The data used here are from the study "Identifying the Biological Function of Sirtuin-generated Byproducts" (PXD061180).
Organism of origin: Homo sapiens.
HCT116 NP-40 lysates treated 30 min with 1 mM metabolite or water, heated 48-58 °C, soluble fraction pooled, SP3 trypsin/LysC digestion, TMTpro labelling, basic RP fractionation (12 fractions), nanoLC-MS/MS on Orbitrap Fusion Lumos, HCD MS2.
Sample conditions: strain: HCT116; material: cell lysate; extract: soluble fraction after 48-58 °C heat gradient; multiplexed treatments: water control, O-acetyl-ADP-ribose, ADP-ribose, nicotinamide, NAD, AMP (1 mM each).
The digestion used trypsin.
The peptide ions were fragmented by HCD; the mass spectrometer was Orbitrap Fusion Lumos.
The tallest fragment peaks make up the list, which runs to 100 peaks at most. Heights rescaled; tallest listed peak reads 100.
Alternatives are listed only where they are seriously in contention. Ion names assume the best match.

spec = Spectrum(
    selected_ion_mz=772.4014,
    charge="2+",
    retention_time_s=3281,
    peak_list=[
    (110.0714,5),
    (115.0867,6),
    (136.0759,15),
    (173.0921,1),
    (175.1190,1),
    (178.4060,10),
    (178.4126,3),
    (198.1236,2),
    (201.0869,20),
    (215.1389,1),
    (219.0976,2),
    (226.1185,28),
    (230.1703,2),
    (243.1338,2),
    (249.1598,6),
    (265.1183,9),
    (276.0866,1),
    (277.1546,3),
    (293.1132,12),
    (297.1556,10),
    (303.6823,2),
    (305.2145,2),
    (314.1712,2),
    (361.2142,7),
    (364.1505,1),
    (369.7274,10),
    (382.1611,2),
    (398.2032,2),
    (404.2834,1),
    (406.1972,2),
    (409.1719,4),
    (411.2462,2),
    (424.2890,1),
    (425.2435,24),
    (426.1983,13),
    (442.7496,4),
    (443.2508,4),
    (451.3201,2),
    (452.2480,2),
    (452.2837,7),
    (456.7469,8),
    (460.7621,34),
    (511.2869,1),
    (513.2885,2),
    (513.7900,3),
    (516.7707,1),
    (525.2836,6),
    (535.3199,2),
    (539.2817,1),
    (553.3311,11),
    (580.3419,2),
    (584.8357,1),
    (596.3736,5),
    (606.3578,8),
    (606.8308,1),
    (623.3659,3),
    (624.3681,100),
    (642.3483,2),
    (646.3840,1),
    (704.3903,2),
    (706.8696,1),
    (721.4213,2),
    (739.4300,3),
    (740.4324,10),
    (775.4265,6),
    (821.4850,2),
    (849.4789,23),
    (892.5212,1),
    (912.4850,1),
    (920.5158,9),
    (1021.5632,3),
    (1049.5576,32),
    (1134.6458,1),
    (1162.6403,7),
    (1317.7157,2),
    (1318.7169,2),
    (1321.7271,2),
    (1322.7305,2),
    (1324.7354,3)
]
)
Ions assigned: 219.0976 = y2+; 382.1611 = y3+; 452.2837 = b1+; 553.3311 = b2+; 624.3681 = b3+; 721.4213 = b4+; 849.4789 = b5+; 920.5158 = b6+; 1049.5576 = b7+; 1162.6403 = b8+; 201.0869 = y2-H2O+; 364.1505 = y3-H2O+; 535.3199 = b2-H2O+; 606.3578 = b3-H2O+; 424.2890 = a1+; 596.3736 = a3+; 821.4850 = a5+; 892.5212 = a6+; 1021.5632 = a7+; 1134.6458 = a8+; 173.0921 = TA internal; 198.1236 = PQ-CO internal; 215.1389 = EL-CO internal; 226.1185 = PQ internal; 243.1338 = EL internal; 249.1598 = LY-CO internal; 265.1183 = YE-CO internal; 277.1546 = LY internal; 293.1132 = YE internal; 297.1556 = APQ internal; 314.1712 = AEL internal; 398.2032 = TAPQ internal; 406.1972 = ELY internal; 426.1983 = PQAE internal; 539.2817 = PQAEL internal; 136.0759 = Imm-Y; 305.2145 = intact tag
Top candidate: (+304.21)-FTAPQAELYEA
Reliability: 99%
Lower-ranked matches: n/a
Modifications: a TMTpro tag on the N-terminus | Formula: C65[13C]7H107N13[15N]2O22 | Mass error: -0.5 ppm | Matched intensity: 65% | Bond coverage: 9 of 10 | Taxon: Homo sapiens | Measured neutral mass: 1542.788 Da | Order not fixed by the main ion series: E10-A11